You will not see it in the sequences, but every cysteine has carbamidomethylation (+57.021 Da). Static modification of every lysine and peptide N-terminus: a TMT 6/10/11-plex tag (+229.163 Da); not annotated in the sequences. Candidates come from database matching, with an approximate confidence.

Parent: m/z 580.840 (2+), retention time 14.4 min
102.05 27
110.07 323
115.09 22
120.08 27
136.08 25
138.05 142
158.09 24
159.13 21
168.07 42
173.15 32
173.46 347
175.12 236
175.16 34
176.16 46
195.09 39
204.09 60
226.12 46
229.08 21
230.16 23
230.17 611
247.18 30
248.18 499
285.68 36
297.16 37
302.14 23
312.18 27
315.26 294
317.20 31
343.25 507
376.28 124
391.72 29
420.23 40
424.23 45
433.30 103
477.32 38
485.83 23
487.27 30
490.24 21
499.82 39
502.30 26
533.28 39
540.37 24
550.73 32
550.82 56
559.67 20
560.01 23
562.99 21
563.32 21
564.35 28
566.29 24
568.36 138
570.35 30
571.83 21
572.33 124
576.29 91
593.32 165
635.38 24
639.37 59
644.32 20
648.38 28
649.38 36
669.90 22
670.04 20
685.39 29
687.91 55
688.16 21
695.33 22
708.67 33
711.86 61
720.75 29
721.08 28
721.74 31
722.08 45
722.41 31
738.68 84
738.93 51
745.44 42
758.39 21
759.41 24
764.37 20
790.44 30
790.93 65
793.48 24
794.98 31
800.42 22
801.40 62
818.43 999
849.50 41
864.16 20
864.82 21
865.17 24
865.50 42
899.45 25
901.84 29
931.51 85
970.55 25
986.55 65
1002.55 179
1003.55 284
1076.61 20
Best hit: LPQPPSHR
Match confidence: 80%
Fragment matches:
110.07  imm(H)
158.09  y1-NH3
175.12  y1
226.12  int(PQ)
230.17  intact tag
297.16  y5++
312.18  y2
315.26  a1
343.25  b1
540.37  a3
568.36  b3
571.83  p-H2O++
572.33  p-NH3++
576.29  y5-NH3
593.32  y5
745.44  b5-NH3
800.42  y7-H2O
801.40  y7-NH3
818.43  y7
849.50  b6

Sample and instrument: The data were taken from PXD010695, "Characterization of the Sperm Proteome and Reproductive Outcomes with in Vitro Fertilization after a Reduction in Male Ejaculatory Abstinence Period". This sample is of Homo sapiens origin. Proteolysis was carried out with trypsin. MS/MS on Orbitrap Fusion, fragmentation by HCD.